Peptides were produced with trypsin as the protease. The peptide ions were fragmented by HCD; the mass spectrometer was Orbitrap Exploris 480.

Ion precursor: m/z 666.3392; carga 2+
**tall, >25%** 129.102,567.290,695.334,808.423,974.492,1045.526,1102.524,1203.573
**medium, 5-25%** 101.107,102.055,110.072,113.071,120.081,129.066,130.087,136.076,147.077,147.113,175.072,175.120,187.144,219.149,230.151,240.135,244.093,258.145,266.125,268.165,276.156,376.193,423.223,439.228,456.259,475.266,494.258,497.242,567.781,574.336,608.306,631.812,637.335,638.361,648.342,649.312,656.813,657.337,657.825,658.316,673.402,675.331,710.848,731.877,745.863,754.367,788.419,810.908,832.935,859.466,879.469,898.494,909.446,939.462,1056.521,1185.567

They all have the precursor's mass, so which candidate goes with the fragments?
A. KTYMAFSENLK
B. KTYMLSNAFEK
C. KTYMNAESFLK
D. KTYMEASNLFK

KTYMLSNAFEK, candidate B. How many b and y ions does each candidate match? 7 for A, 15 for B, 7 for C and 7 for D.

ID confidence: 0.99
What each peak is: 129.10 = y1-H2O, 1102.52 = y9, 1203.57 = y10, 695.33 = y6, 808.42 = y7, 939.46 = y8, 147.11 = y1, 120.08 = Imm-F, 657.34 = p-H2O²⁺, 657.83 = p-NH3²⁺, 136.08 = Imm-Y, 1185.57 = b10, 130.09 = y1-NH3, 258.15 = y2-H2O, 230.15 = b2, 909.45 = b8, 102.06 = Imm-E, 376.19 = b3-NH3, 276.16 = y2, 494.26 = y4, 423.22 = y3, 637.34 = b5, 608.31 = y5, 1056.52 = b9, 101.11 = a1
Probably mixed in: ATIADADVVVSGGR (2+), giving 175.12 = y1, 475.27 = y5, 574.34 = y6, 673.40 = y7, 859.47 = y9, 974.49 = y10, 1045.53 = y11